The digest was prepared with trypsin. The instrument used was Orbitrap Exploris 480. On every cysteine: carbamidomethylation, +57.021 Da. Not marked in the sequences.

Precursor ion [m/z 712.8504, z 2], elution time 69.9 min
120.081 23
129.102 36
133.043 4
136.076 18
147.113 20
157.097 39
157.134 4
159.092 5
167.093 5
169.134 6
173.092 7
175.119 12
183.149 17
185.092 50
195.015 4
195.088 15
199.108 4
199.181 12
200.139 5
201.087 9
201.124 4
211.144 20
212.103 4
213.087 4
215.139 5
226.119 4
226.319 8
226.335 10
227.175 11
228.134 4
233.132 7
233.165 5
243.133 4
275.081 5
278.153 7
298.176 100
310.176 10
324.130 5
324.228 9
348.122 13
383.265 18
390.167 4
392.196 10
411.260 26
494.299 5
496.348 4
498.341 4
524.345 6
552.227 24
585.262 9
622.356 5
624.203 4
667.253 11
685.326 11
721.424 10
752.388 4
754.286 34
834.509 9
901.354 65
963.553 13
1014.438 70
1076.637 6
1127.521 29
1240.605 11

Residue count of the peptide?
Number of residues: 12.

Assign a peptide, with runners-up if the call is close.
SPLIIFSDCNMK
Est. probability: 99%

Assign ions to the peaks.
120.081 (imm. F), 129.102 (y1-H2O), 133.043 (imm. C(cam)), 147.113 (y1), 157.097 (a2), 183.149 (internal PL-CO), 185.092 (b2), 199.181 (internal LI-CO), 211.144 (internal PL), 227.175 (internal LI), 275.081 (internal CN), 278.153 (y2), 298.176 (b3), 324.228 (internal PLI), 383.265 (a4), 392.196 (y3), 411.260 (b4), 496.348 (a5), 524.345 (b5), 552.227 (y4), 667.253 (y5), 754.286 (y6), 901.354 (y7), 1014.438 (y8), 1127.521 (y9), 1240.605 (y10)

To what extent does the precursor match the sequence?
m/z calculated: 712.8493. Resulting error: +1.6 ppm.

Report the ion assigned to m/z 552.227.
For m/z 552.227, the assignment is y4: the last 4 residues (CNMK), charge 1+.

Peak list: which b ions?
b2, b3, b4 and b5.

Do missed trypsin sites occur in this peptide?
No missed sites.